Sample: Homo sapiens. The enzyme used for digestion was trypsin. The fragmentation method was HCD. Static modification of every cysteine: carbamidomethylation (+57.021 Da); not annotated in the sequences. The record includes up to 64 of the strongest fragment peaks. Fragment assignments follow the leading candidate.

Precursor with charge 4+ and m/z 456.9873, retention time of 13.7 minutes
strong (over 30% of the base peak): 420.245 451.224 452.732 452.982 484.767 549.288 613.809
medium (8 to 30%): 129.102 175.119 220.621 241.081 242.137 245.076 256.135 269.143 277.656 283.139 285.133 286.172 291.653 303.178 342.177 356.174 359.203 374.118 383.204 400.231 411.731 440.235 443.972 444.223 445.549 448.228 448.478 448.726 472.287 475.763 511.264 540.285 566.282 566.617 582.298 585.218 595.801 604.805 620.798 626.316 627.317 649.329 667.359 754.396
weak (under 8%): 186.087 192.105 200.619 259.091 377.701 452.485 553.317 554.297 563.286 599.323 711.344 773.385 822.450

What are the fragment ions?
175.119 is y1 +R | 359.203 is y3 +PS | 472.287 is y4 +I | 420.245 is y7^2+ +PNR | 484.767 is y8^2+ +E | 549.288 is y9^2+ +E | 613.809 is y10^2+ +E | 649.329 is y11^2+ +A | 566.282 is y14^3+ +RDQ | 400.231 is b3 +KRD | 200.619 is b3^2+ | 599.323 is b5 +QA | 342.177 is y3-NH3 | 822.450 is y7-NH3 | 411.731 is y7-NH3^2+ | 475.763 is y8-H2O^2+ | 540.285 is y9-H2O^2+ | 604.805 is y10-H2O^2+ | 383.204 is b3-NH3 | 192.105 is b3-NH3^2+ | 511.264 is b4-NH3 | 256.135 is b4-NH3^2+ | 582.298 is b5-NH3 | 291.653 is b5-NH3^2+ | 711.344 is b6-NH3 | 356.174 is b6-NH3^2+ | 773.385 is b13-H2O^2+ | 452.485 is parent-H2O^4+ | 452.732 is parent-NH3^4+ | 241.081 is int EE-H2O | 259.091 is int EE | 452.982 is parent-NH3^4+ M+1 | 566.617 is y14^3+ M+1

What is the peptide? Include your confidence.
KRDQAEEEPNRIPSR (prob. 0.99)

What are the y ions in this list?
y1, y3, y4, y7, y8, y9, y10, y11 and y14.

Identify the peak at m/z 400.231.
The ion b3 accounts for m/z 400.231: the first 3 residues (KRD), charge 1+.

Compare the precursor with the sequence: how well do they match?
Calculated m/z: 456.9882; error: -2.0 ppm.

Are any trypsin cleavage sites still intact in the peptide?
Cleavage did not occur after K1, R2 and R11; the total is 3.